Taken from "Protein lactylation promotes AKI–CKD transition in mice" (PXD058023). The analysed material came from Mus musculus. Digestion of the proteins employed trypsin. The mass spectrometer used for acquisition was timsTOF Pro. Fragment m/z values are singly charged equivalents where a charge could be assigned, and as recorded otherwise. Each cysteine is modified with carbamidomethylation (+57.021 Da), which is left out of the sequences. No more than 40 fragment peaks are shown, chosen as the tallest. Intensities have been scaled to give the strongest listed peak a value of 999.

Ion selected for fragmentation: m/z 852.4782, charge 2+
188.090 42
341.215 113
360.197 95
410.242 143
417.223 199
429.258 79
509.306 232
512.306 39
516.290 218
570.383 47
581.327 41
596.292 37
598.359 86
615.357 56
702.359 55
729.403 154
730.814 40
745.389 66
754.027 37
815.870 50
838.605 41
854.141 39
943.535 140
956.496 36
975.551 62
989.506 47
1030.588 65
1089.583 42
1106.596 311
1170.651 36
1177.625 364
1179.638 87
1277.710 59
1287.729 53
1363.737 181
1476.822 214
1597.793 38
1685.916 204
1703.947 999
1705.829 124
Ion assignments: 1703.947 is parent, 1177.625 is y10, 1106.596 is y9, 509.306 is b5-H2O, 516.290 is y5, 1476.822 is y13, 417.223 is y4, 1363.737 is y12, 729.403 is y7, 410.242 is b4-H2O, 943.535 is y8, 341.215 is b3, 360.197 is y3, 598.359 is b6, 975.551 is b8, 615.357 is y6, 1287.729 is b11, 1089.583 is b9, 581.327 is b6-NH3, 1170.651 is b10-H2O
Call: NLLSVAYK[hydroxyisobutyryl]NVVGGQR, fairly high
Error: +3.1 ppm | Share of listed intensity explained: 75% | Bonds covered: 10 of 14 | Organism: Mus musculus | Stretches of unproven order: N1-L2, S4-V5, G13-R15